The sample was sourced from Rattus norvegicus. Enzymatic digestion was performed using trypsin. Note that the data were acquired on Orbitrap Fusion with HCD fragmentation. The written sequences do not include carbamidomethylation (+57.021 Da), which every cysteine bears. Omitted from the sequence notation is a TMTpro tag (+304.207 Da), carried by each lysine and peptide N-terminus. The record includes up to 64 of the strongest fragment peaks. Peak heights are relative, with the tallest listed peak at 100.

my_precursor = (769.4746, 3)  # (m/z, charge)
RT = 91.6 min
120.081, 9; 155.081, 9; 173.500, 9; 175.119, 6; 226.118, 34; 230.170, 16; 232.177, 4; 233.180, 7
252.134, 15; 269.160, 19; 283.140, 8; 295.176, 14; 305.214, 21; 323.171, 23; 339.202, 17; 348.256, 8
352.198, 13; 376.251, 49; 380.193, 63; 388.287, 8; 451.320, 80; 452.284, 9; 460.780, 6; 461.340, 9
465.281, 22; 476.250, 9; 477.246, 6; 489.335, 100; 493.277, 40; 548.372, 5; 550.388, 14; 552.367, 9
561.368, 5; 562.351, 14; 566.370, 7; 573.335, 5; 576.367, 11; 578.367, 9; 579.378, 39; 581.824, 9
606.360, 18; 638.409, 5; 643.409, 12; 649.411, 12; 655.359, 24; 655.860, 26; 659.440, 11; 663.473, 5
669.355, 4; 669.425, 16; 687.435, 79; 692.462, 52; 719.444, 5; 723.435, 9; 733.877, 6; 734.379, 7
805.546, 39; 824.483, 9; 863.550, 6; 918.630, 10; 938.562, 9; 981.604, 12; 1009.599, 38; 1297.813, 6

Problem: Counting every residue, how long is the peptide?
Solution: Its length is 17 residues.

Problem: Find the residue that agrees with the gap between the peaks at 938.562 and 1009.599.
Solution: Here the gap is 71.037, a match for alanine (A) with its residue mass of 71.037.

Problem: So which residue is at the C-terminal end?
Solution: Residue: lysine (K).

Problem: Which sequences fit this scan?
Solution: ALPTPPGAPGPQIILQK (confident)

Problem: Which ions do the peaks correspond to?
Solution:
155.08  internal-PG
226.12  internal-PQ
252.13  internal-PPG
283.14  internal-GPQ
305.21  tag ion
323.17  internal-PPGA
339.20  internal-PQI
348.26  a1
376.25  b1
380.19  internal-PGPQ
451.32  y1
452.28  internal-PQII
461.34  a2
477.25  internal-PPGAPG
489.34  b2
493.28  internal-PGPQI
561.37  y2-H2O
562.35  y2-NH3
579.38  y2
606.36  internal-PGPQII
649.41  y9 2+
659.44  a4
669.43  b4-H2O
687.44  b4
692.46  y3
805.55  y4
918.63  y5
938.56  b7
981.60  a8
1009.60  b8
1297.81  y9